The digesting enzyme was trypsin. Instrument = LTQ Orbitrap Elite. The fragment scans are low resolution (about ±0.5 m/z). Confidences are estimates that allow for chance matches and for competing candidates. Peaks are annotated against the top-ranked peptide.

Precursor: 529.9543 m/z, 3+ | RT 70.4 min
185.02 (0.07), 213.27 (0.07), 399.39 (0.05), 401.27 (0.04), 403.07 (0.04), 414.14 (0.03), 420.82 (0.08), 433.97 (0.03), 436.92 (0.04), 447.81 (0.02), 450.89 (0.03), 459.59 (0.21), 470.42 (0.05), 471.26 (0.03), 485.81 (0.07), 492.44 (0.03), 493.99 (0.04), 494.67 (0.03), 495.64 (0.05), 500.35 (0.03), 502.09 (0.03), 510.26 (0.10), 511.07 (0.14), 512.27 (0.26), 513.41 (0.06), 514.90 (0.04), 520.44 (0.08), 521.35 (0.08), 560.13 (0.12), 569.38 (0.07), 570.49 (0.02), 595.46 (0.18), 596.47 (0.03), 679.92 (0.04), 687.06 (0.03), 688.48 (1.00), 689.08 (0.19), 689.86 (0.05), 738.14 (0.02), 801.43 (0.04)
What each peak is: y7 801.43 | y7^2 401.27 | y8^2 436.92 | y9^2 510.26 | y10^2 560.13 | y11^2 595.46 | y12^2 688.48 | y12^3 459.59 | y13^2 738.14 | b2 213.27 | b3 399.39 | b4 470.42 | b5 569.38 | b5 M+1 570.49
Sequences that fit:
1. LVWAVFAPTAGYHR (prob. 0.99)
Modifications: none; Formula: C77H110N20O17; Monoisotopic mass: 1586.8358 Da; Precursor mass error: +3.3 ppm; Matched intensity: 56%; Bonds covered: 7 of 13; Measured neutral mass: 1586.841 Da; Residues the ladder does not order: P8-R14